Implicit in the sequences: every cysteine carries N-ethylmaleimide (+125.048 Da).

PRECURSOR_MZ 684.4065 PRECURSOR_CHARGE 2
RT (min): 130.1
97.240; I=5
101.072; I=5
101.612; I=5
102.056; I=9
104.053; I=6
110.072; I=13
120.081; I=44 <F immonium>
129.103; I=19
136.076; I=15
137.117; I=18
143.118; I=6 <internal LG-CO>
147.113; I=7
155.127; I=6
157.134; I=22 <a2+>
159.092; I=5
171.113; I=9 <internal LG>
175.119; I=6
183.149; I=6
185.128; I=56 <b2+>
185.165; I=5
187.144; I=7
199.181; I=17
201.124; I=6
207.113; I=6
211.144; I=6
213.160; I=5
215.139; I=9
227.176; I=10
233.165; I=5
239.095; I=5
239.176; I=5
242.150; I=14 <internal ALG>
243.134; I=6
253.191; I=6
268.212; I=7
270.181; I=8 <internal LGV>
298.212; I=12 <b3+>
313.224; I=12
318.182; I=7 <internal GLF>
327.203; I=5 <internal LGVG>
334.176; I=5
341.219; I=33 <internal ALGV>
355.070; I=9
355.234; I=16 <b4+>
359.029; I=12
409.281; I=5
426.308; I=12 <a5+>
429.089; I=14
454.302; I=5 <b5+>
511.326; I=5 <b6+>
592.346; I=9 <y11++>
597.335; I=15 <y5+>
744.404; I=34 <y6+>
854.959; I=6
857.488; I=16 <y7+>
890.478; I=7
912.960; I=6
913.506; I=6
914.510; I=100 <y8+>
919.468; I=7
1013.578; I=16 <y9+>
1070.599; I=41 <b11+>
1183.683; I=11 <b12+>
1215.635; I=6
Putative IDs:
1. IALGVGLFNNAIR(+10.01) - 0.99
Modifications: a heavy SILAC label on R13
Molecular formula: C56[13C]6H104N14[15N]4O16
Mass error: +1.8 ppm
Matched intensity: 60%
Precursor neutral mass: 1366.798 Da

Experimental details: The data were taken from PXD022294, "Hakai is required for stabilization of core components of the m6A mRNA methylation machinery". Species of origin: Drosophila melanogaster. Sample details: strain: S2R+; material: cells; silac mix: Hakai knockdown (heavy) vs lacZ control knockdown (light), forward. Proteolysis: trypsin. Mass spectrometer Q Exactive Plus, fragmentation HCD.